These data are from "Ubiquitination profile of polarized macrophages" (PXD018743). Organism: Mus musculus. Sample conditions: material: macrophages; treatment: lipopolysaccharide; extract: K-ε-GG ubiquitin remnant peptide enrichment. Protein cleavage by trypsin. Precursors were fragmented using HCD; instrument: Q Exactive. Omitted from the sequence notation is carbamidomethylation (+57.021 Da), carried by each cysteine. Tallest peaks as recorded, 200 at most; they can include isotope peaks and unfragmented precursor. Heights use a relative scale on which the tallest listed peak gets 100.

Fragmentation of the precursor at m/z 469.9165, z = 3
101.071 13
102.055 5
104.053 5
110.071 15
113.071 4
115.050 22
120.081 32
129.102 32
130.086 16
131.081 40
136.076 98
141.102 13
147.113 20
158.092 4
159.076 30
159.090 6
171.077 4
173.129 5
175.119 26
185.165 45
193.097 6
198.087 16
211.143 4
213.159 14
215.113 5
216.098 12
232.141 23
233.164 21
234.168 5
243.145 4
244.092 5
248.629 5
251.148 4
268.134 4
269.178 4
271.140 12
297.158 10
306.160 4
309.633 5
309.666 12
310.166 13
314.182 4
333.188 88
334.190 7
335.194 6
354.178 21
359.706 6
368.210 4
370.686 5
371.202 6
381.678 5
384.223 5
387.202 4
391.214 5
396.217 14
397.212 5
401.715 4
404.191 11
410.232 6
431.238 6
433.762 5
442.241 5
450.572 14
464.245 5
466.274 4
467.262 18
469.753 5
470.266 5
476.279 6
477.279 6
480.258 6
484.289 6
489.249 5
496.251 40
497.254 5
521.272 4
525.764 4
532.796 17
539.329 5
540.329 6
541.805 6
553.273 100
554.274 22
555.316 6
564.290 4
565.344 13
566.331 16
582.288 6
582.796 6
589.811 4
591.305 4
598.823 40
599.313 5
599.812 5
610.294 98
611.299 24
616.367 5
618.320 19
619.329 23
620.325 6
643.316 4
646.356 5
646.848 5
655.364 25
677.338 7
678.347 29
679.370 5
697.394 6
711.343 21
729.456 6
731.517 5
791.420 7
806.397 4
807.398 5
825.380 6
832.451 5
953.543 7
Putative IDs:
1) QK(+114.04)LVNTGGYTGR: confident
Elemental formula: C59H98N20O20
Share of listed intensity explained: 56%
Bonds covered: 10 of 11
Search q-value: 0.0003
Measured neutral mass: 1406.728 Da
Order taken from the database: Q1-K2
Ions assigned:
- y(1), 175.119
- y(2), 232.141
- y(3), 333.188
- y(4), 496.251
- y(4)++, 248.629
- y(5), 553.273
- y(6), 610.294
- y(7), 711.343
- y(8), 825.380
- b(2), 371.202
- b(3), 484.289
- b(5), 697.394
- y(1)-NH3, 158.092
- y(2)-NH3, 215.113
- y(5)-H2O++, 268.134
- y(8)-H2O++, 404.191
- b(2)-NH3, 354.178
- b(3)-H2O, 466.274
- b(3)-NH3, 467.262
- b(4)-H2O, 565.344
- b(4)-NH3, 566.331
- b(6)-NH3++, 391.214
- a(1), 101.071
- p-NH3+++, 464.245
- internal GG, 115.050
- internal TG-CO, 131.081
- internal TG, 159.076
- internal LV-CO, 185.165
- internal NT-H2O, 198.087
- internal LV, 213.159
- internal NT, 216.098
- imm Y, 136.076
- y(3) iso1, 334.190
- y(4) iso1, 497.254
- y(5) iso1, 554.274
- y(6) iso1, 611.299